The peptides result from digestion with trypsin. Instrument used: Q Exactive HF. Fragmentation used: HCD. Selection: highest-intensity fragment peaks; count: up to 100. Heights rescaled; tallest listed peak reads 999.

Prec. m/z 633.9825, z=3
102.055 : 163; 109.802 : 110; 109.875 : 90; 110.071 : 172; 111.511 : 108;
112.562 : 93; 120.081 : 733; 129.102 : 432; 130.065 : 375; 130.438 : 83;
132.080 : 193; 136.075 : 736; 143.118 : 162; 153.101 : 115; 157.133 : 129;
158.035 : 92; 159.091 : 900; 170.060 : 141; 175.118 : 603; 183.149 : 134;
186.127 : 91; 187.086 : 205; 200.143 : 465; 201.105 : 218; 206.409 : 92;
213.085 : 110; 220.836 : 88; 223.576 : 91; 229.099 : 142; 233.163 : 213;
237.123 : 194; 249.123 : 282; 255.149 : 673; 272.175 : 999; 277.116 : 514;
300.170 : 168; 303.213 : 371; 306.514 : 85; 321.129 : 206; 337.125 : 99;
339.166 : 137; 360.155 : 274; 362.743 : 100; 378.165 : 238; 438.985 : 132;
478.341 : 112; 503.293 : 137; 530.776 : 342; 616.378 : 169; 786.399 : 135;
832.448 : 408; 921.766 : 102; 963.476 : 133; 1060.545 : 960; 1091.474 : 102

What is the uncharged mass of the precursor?
It comes to 1898.926 Da, via (m/z − 1.00728) × 3.

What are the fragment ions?
175.12 (y(1) +R), 303.21 (y(2) +K), 503.29 (y(4) +AE), 616.38 (y(5) +L), 832.45 (y(7) +SE), 1060.55 (y(9) +PM), 530.78 (y(9)(2+)), 300.17 (b(2) +WL), 272.18 (a(2)), 201.11 (int(PM-CO)), 229.10 (int(PM)), 249.12 (int(FE-CO)), 277.12 (int(FE)), 360.16 (int(FET-H2O)), 378.17 (int(FET)), 102.06 (immonium E), 120.08 (immonium F), 136.08 (immonium Y), 159.09 (immonium W)

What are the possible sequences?
WLFETYPMSELAEKR (confident)

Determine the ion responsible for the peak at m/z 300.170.
The m/z 300.170 peak is b(2), meaning the first 2 residues (WL), charge 1+.